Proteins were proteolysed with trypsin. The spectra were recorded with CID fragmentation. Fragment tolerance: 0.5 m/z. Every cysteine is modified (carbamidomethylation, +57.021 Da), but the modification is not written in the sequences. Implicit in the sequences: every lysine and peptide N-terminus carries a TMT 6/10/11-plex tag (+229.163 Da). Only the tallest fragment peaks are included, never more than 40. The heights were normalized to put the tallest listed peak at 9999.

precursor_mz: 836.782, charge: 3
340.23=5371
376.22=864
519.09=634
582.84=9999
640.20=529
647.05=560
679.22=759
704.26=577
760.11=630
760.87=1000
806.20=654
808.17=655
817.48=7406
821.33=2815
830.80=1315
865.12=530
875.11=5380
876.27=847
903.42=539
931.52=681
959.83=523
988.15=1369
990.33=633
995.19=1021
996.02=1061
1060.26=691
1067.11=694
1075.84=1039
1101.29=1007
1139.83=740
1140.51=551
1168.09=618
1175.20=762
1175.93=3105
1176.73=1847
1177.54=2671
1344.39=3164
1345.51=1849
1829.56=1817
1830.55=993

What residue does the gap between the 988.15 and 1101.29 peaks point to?
The interval measures 113.14 and matches leucine or isoleucine (L/I), residue mass 113.08.

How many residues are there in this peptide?
16 residues.

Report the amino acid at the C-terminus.
It is lysine (K).

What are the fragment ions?
y1 +K 376.22
y3 +FR 679.22
y3++ 340.23
y5 +AD 865.12
y7++ +WL 582.84
y8++ +D 640.20
y9++ +Q 704.26
y10++ +L 760.87
y11++ +L 817.48
y13++ +LD 931.52
y14++ +Q 996.02
y15++ +E 1060.26
b2 +CE 519.09
b3 +Q 647.05
b4 +L 760.11
b6 +DL 988.15
b7 +L 1101.29
b9 +QD 1344.39
b13 1829.56
b15++ +FR 1067.11
y11-H2O++ 808.17
b5 or y12++ 875.11
precursor-H2O+++ 830.80
b9 M+1 1345.51
b13 M+1 1830.55

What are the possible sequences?
1) CEQLDLLQDWLADFRK	0.99

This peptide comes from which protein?
Sphingomyelin phosphodiesterase 3 (Smpd3, Q9JJY3), residues 471 to 486.

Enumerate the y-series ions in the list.
y1, y3, y5, y7, y8, y9, y10, y11, y13, y14 and y15.

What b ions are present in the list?
b2, b3, b4, b6, b7, b9, b13 and b15.